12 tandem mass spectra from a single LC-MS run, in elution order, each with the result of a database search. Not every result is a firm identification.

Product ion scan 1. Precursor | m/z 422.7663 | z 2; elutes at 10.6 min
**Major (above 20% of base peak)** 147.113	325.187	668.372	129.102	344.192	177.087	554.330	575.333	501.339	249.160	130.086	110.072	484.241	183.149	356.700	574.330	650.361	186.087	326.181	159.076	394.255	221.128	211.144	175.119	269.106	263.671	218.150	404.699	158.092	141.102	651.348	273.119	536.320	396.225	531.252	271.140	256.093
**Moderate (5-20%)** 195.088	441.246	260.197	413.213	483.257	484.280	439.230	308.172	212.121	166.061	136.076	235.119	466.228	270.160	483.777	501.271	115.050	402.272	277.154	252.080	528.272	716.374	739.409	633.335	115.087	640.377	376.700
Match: TK[GG]VALAK (prob. 98%)
Modifications: a diglycine remnant of ubiquitin on K2 | Bond coverage: 4 of 6
Fragment ions:
ion	m/z
y1	147.113
y2	218.150
y4	402.272
y5	501.339
b2	344.192
y1-H2O	129.102
y1-NH3	130.086
b2-H2O	326.181

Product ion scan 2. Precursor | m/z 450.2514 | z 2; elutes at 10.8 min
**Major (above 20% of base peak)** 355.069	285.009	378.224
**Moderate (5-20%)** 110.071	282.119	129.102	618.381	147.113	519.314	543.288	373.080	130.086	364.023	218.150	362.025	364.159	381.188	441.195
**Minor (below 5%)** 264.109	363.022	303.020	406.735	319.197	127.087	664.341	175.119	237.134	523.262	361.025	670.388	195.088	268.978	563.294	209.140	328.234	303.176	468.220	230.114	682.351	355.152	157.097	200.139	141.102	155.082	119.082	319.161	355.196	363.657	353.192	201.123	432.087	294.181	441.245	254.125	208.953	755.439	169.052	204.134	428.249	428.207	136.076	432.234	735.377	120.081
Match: SGHVSLTAK (prob. 99%)
Modifications: none | Bond coverage: 8 of 8
Fragment ions:
ion	m/z
y1	147.113
y2	218.150
y3	319.197
y5	519.314
y6	618.381
y7	755.439
y7++	378.224
y8++	406.735
b3	282.119
b4	381.188
b5	468.220
b7	682.351
y1-H2O	129.102
y1-NH3	130.086
y2-H2O	200.139
y2-NH3	201.123
b3-H2O	264.109
b6-H2O	563.294
b7-H2O	664.341
b8-H2O	735.377
a3	254.125
a4	353.192
precursor-H2O++	441.245
imm H	110.071

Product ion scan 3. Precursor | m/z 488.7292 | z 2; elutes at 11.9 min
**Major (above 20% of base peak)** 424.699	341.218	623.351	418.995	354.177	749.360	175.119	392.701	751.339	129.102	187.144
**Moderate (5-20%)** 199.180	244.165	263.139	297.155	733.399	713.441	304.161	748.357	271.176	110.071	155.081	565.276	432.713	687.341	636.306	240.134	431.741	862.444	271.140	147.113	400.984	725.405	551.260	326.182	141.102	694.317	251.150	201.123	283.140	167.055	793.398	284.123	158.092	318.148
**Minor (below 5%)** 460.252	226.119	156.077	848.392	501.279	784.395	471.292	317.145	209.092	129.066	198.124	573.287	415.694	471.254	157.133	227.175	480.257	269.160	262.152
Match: GAPGEGM[Oxidation]VSR (prob. 99%)
Modifications: oxidation on M7 | Bond coverage: 6 of 9
Fragment ions:
ion	m/z
y1	175.119
y2	262.152
y5	565.276
y6	694.317
y7	751.339
y8	848.392
y8++	424.699
b2	129.066
b3	226.119
b4	283.140
y1-NH3	158.092
y5-CH4SO	501.279
y7-CH4SO	687.341
y8-CH4SO	784.395
y8-CH4SO++	392.701
y8-H2O++	415.694
a3	198.124
int(PGE)	284.123

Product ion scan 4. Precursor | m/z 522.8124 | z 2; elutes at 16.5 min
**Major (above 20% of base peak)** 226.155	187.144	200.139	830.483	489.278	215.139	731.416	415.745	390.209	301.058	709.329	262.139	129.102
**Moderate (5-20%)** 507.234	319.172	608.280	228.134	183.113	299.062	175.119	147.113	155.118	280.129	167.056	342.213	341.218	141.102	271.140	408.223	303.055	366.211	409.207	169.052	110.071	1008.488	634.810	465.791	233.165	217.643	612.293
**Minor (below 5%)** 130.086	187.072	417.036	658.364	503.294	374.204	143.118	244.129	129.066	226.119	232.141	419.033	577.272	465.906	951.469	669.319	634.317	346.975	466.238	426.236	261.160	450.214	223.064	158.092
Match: TIVK[GG]VAGSR (prob. 99%)
Modifications: a diglycine remnant of ubiquitin on K4 | Bond coverage: 6 of 8
Fragment ions:
ion	m/z
y1	175.119
y3	319.172
y4	390.209
y5	489.278
y6	731.416
y6++	366.211
y7	830.483
y7++	415.745
b2	215.139
y1-NH3	158.092
a2	187.144
int(VAG)	228.134

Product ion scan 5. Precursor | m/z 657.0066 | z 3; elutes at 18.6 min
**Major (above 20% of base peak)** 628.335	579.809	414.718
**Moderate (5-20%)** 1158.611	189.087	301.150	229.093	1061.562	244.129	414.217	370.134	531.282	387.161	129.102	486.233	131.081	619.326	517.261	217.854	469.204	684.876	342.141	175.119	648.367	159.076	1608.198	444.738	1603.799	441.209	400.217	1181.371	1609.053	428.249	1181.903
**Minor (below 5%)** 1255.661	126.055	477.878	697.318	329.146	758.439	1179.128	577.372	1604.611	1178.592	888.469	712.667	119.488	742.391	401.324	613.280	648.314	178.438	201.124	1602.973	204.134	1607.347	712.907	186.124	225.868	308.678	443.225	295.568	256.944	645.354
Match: SANNVDLPPPSGSSEK[GG]KK (prob. 30%); SANNVDLPPPSGSSEKK[GG]K (prob. 30%); SANNVDLPPPSGSSEKKK[GG] (prob. 30%)
The fragments leave the site open.
Fragment ions under the best match:
ion	m/z
y9	1061.562
y9++	531.282
y10	1158.611
y10++	579.809
y11	1255.661
y11++	628.335
y12++	684.876
y13++	742.391
b2	159.076
b4	387.161
b5	486.233
y1-H2O	129.102
y11-H2O++	619.326
b4-NH3	370.134
b5-NH3	469.204
b7-NH3	697.318
a2	131.081
int(NN)	229.093
int(NVD)	329.146

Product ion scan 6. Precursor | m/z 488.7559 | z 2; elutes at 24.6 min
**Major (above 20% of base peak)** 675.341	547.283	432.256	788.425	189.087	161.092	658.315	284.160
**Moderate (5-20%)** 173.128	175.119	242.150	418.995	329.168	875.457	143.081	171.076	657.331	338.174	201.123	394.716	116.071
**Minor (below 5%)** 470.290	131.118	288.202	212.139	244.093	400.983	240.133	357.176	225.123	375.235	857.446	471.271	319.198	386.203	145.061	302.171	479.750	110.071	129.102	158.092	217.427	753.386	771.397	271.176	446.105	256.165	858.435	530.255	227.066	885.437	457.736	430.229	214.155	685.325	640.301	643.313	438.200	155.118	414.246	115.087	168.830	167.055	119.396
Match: TSIQDGSIR (prob. 99%)
Modifications: none | Bond coverage: 8 of 8
Fragment ions:
ion	m/z
y1	175.119
y2	288.202
y3	375.235
y4	432.256
y5	547.283
y6	675.341
y6++	338.174
y7	788.425
y7++	394.716
y8	875.457
b2	189.087
b3	302.171
b4	430.229
y1-NH3	158.092
y2-NH3	271.176
y4-H2O	414.246
y5-NH3	530.255
y6-H2O	657.331
y6-NH3	658.315
y6-H2O++	329.168
y7-NH3	771.397
y7-NH3++	386.203
y8-H2O	857.446
y8-NH3	858.435
b2-H2O	171.076
b3-H2O	284.160
a2	161.092
precursor-H2O++	479.750
int(GS)	145.061
int(SI-CO)	173.128
int(SI)	201.123
int(IQ-CO)	214.155
int(IQ)	242.150
int(QD)	244.093
int(IQD)	357.176

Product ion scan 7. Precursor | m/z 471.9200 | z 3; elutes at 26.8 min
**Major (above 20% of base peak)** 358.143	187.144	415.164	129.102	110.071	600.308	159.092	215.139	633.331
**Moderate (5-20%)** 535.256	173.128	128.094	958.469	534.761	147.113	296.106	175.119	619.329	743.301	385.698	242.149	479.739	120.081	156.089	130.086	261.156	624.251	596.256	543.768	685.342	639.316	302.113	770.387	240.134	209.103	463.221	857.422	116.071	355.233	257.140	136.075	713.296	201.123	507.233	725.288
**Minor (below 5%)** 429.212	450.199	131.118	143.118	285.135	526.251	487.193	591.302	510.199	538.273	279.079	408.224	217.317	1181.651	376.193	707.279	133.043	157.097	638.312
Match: TIIQTSHGINSSR (prob. 99%)
Modifications: none | Bond coverage: 8 of 12
Fragment ions:
ion	m/z
y1	175.119
y4	463.221
y6	633.331
y7	770.387
y7++	385.698
y8	857.422
y8++	429.212
y9	958.469
y9++	479.739
y10++	543.768
y11++	600.308
b2	215.139
y10-H2O++	534.761
y10-NH3++	535.256
y11-H2O++	591.302
a2	187.144
int(IIQ)	355.233
imm H	110.071

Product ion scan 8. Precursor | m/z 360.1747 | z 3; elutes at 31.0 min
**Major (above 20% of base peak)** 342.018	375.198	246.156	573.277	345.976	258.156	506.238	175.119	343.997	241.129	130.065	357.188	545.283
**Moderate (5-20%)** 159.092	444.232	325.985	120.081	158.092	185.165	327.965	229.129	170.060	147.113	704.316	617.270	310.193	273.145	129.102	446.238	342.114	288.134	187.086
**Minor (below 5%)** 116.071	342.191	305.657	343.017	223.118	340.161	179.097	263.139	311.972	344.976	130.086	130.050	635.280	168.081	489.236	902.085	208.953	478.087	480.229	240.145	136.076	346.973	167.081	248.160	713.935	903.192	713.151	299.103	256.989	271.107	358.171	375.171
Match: TRWEMEAR (prob. 99%)
Modifications: none | Bond coverage: 7 of 7
Fragment ions:
ion	m/z
y1	175.119
y2	246.156
y3	375.198
y4	506.238
y5	635.280
y7++	489.236
b2	258.156
b3	444.232
b4	573.277
b5	704.316
y1-NH3	158.092
y2-NH3	229.129
y3-H2O	357.188
y3-NH3	358.171
y3-H2O++	179.097
y5-H2O	617.270
y7-H2O++	480.229
b2-H2O	240.145
b2-NH3	241.129
a4	545.283
imm W	159.092

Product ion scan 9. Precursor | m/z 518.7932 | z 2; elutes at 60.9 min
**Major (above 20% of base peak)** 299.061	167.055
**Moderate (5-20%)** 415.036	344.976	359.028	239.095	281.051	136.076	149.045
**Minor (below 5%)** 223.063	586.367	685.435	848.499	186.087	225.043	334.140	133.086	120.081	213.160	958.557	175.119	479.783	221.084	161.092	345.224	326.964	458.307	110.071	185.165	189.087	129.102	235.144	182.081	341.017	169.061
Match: TSYVQLGLR (prob. 90%)
Modifications: none | Bond coverage: 6 of 8
Fragment ions:
ion	m/z
y1	175.119
y3	345.224
y4	458.307
y5	586.367
y6	685.435
y7	848.499
b2	189.087
b3-H2O	334.140
a2	161.092
imm Y	136.076

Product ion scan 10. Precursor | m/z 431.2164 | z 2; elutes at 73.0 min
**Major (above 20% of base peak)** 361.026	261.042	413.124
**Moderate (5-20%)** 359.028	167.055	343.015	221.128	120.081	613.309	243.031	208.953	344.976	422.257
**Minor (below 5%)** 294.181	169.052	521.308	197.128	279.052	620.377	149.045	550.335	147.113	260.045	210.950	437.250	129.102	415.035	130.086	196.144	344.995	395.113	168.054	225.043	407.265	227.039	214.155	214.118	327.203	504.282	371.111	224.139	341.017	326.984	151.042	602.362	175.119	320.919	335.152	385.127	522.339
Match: TFSGFFR (prob. 90%)
Modifications: none | Bond coverage: 2 of 6
Fragment ions:
ion	m/z
y1	175.119
y5	613.309
a2	221.128
imm F	120.081

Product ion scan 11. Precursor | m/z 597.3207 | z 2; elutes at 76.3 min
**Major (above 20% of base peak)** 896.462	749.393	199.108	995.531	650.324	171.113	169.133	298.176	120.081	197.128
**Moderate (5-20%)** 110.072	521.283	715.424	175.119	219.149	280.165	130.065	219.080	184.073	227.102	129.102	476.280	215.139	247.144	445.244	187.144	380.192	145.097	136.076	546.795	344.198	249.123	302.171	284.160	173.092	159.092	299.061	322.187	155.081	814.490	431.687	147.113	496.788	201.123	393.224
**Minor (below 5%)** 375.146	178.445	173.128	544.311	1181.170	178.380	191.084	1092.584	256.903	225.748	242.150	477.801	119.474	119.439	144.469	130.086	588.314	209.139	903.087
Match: TPVFVEQAFR (prob. 99%)
Modifications: none | Bond coverage: 9 of 9
Fragment ions:
ion	m/z
y1	175.119
y2	322.187
y3	393.224
y4	521.283
y5	650.324
y6	749.393
y7	896.462
y8	995.531
y9	1092.584
y9++	546.795
b2	199.108
b3	298.176
b4	445.244
b5	544.311
b3-H2O	280.165
a2	171.113
precursor-H2O++	588.314
int(PV-CO)	169.133
int(PV)	197.128
int(VF-CO)	219.149
int(VF)	247.144
int(PVF)	344.198
imm F	120.081

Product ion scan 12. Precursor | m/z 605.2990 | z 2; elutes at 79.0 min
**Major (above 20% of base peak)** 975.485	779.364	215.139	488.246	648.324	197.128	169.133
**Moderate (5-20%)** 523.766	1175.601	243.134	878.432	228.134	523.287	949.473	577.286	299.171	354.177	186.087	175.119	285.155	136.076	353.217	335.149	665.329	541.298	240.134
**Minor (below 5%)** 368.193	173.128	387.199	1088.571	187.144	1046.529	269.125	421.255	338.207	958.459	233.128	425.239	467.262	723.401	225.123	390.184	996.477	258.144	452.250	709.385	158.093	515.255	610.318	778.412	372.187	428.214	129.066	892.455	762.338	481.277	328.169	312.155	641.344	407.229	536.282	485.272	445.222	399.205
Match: YPGNLEDFVR (prob. 90%)
Modifications: none | Bond coverage: 8 of 9
Fragment ions:
ion	m/z
y1	175.119
y3	421.255
y4	536.282
y5	665.329
y6	778.412
y7	892.455
y8	949.473
y9	1046.529
y9++	523.766
y1-NH3	158.093
y9-NH3++	515.255
a2	233.128
imm Y	136.076

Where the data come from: The sample was taken from Phaffia rhodozyma. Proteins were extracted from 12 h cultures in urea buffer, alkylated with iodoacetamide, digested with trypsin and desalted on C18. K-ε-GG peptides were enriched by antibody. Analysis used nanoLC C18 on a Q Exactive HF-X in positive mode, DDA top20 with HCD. Conditions of this sample: strain: CBS 6938; material: cells; time: 12 h culture; extract: K-ε-GG ubiquitin remnant peptide enrichment. Protein digestion was performed with trypsin. Tandem mass spectra were obtained on Q Exactive HF-X by means of HCD fragmentation.